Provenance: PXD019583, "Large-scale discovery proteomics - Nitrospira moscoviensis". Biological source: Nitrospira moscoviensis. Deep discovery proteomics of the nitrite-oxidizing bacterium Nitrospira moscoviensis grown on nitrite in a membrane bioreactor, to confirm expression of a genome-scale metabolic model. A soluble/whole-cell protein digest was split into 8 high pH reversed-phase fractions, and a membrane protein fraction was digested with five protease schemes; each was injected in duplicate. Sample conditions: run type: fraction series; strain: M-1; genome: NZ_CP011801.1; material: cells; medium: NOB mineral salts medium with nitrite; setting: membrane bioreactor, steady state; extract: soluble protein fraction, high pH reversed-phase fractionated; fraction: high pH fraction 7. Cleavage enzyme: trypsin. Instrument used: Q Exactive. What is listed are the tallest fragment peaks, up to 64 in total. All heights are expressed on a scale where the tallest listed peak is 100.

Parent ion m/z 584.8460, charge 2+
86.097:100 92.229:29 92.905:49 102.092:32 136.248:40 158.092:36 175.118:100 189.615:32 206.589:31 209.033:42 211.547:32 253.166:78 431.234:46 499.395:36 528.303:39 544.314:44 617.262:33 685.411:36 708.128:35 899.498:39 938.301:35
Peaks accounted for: 175.118 is y1; 431.234 is y4; 544.314 is y5; 899.498 is y8; 528.303 is y9(2+); 158.092 is y1-NH3; 253.166 is b2-NH3; 86.097 is Imm-L/I
Plausible peptides:
1. LRQNLIAQGR (0.99)
Chemical formula: C49H89N19O14 | Precursor error: -5.3 ppm | Bond coverage: 5 of 9 | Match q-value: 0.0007 | From protein: Na+-translocating membrane potential-generating system MpsC domain-containing protein (NITMOv2_4852, A0A0K2GJU0) | Position in protein: 70-79 | Neutral mass: 1167.677 Da | Residues whose order the peaks leave open: Q3-L5, A7-G9